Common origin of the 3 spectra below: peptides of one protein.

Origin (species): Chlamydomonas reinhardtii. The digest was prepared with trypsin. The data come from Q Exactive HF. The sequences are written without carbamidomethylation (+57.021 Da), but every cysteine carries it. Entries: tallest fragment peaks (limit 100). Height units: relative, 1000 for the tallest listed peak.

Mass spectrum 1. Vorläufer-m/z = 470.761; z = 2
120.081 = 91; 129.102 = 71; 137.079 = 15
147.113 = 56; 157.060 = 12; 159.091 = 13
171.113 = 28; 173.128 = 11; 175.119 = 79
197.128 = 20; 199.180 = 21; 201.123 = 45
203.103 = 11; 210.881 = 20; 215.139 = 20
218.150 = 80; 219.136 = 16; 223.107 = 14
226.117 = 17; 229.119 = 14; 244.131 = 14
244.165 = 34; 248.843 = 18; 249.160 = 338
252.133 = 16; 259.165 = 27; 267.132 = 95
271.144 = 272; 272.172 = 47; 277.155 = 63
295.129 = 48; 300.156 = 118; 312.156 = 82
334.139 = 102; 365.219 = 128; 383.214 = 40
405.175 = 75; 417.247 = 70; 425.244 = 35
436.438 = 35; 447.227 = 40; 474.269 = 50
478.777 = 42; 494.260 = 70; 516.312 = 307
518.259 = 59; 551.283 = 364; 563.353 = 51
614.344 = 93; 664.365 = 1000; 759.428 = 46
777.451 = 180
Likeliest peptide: YLLGEFAK, probability 0.99
Ions assigned:
ion	m/z
y1	147.113
y2	218.150
y3	365.219
y4	494.260
y5	551.283
y6	664.365
y7	777.451
b2	277.155
y1-H2O	129.102
y2-NH3	201.123
a2	249.160
int. LG	171.113
int. LGE	300.156
int. GEF	334.139
int. GEFA	405.175
int. LGEF	447.227
immonium F	120.081

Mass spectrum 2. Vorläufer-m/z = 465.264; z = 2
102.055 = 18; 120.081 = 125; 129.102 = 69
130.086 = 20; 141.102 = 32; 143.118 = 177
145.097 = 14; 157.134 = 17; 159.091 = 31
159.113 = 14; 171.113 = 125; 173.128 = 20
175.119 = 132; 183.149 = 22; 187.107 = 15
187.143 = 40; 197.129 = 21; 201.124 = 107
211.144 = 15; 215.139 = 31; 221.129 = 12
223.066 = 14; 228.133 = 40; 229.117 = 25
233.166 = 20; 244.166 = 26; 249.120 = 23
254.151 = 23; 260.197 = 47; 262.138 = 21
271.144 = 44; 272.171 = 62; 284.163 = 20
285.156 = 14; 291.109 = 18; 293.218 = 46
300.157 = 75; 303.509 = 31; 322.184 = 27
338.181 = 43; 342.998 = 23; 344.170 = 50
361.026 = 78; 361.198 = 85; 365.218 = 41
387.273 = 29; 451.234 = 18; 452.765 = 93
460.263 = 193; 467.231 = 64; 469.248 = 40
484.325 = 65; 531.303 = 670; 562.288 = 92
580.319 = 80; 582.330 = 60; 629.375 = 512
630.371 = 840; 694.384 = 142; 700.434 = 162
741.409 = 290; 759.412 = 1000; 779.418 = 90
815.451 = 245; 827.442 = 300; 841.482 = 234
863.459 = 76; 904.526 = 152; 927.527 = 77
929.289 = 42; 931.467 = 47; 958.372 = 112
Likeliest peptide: GLEVAVWR, probability 0.99
Ions assigned:
ion	m/z
y1	175.119
y2	361.198
y3	460.263
y4	531.303
y5	630.371
y6	759.412
b2	171.113
b3	300.157
y2-NH3	344.170
y6-H2O	741.409
a2	143.118
int. EV-CO	201.124
int. EV	229.117
immonium E	102.055
immonium W	159.091

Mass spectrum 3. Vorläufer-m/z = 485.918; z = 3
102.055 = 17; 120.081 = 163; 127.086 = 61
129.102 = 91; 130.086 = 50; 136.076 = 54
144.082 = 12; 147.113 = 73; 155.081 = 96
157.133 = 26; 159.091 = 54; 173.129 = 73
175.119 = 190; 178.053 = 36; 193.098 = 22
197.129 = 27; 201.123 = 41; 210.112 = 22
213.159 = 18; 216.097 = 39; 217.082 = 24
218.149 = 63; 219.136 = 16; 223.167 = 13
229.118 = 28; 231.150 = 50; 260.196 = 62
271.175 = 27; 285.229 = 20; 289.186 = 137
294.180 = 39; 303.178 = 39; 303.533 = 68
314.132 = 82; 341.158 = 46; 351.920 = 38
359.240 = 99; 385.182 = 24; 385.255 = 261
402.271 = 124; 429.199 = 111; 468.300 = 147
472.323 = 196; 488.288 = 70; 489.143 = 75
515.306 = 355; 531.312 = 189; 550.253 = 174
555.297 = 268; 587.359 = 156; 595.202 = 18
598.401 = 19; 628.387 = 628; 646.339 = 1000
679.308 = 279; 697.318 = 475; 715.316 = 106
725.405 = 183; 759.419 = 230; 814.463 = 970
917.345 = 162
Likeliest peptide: KYEEFIDELAAK, probability 0.99
Ions assigned:
ion	m/z
y1	147.113
y2	218.149
y3	289.186
y4	402.271
y5	531.312
y6	646.339
y7	759.419
b4	550.253
b5	697.318
y1-H2O	129.102
y1-NH3	130.086
y2-NH3	201.123
y3-H2O	271.175
b5-H2O	679.308
int. DELA	429.199
immonium E	102.055
immonium F	120.081
immonium Y	136.076

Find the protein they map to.
prolycopene isomerase (CHLRE_16g651923v5, A0A2K3CSZ6).

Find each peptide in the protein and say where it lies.
GLEVAVWR (188-195), KYEEFIDELAAK (196-207), YLLGEFAK (242-249).

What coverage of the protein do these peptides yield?
Sequence coverage is 5% (28 of 614 residues).